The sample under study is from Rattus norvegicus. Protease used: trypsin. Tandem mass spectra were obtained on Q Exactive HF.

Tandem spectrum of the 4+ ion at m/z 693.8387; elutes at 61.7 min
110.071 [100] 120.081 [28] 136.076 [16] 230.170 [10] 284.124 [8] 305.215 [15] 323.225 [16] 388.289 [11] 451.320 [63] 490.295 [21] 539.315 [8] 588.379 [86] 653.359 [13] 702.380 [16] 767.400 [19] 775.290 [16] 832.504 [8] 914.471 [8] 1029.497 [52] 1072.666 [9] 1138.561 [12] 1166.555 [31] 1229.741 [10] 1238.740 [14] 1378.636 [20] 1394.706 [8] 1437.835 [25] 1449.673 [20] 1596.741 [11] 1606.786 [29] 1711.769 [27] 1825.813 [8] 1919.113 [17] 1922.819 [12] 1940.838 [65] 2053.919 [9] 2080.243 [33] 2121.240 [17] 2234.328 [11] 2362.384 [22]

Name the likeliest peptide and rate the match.
(tmtpro)-GQYNFDHPDAFDNDLMHK(tmtpro)
How sure: 99%

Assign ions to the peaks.
451.320 y1; 588.379 y2; 832.504 y4; 1394.706 y9; 1606.786 y11; 490.295 b2; 653.359 b3; 767.400 b4; 914.471 b5; 1029.497 b6; 1166.555 b7; 1378.636 b9; 1449.673 b10; 1596.741 b11; 1711.769 b12; 1825.813 b13; 1940.838 b14; 2053.919 b15; 1922.819 b14-H2O; 1138.561 a7; 284.124 PDA internal; 110.071 Imm-H; 120.081 Imm-F; 136.076 Imm-Y; 305.215 cleaved tag

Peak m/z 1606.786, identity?
Assignment for m/z 1606.786: y11, i.e. the last 11 residues (PDAFDNDLMHK), charge 1+.

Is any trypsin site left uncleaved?
Missed sites: 0.

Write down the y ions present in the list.
y1, y2, y4, y9 and y11.